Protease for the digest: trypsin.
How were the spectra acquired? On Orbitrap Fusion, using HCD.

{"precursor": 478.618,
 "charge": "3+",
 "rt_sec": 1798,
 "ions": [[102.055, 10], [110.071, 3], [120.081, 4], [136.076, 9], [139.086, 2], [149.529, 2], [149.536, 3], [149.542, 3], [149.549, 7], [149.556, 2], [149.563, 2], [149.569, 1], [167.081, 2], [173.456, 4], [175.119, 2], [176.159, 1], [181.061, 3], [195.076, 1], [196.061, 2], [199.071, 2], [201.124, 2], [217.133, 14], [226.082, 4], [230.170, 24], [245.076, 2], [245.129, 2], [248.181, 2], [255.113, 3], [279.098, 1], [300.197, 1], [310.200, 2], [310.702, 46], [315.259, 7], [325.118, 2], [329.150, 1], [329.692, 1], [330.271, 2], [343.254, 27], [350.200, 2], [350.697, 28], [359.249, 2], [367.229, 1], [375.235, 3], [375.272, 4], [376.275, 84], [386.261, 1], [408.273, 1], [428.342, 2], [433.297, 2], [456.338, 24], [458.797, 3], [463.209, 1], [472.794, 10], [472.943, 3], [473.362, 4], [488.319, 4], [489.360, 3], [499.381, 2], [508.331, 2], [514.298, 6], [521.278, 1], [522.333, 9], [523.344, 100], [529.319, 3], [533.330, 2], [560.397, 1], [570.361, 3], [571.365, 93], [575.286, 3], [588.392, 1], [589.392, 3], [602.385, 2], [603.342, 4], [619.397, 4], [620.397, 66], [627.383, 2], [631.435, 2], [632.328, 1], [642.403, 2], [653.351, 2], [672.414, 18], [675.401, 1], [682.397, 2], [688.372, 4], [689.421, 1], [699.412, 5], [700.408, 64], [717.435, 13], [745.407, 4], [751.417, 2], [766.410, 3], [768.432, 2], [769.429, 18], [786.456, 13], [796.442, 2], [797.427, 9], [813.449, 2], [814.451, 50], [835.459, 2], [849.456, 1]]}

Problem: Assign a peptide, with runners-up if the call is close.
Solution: {"[TMT6plex]-LLN[Deamidated]ENPFK[TMT6plex]": "99%"}

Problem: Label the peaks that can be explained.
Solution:
y2 523.344
b3 571.365
y1 376.275
y3 620.397
b4 700.408
b5 814.451
y3^2+ 310.702
b1 343.254
b2 456.338
cleaved tag 230.170
a4 672.414
int PF-CO 217.133
a5 786.456
Imm-E 102.055
b5-NH3 797.427
a1 315.259
Imm-F 120.081
precursor-NH3^3+ 472.943
a2 428.342
int N[Deamidated]E 245.076
int PF 245.129
b5-H2O 796.442
b4-H2O 682.397
y3-H2O 602.385
y1-NH3 359.249

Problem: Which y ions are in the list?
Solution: y1, y2 and y3.

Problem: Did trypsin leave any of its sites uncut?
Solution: Zero missed sites.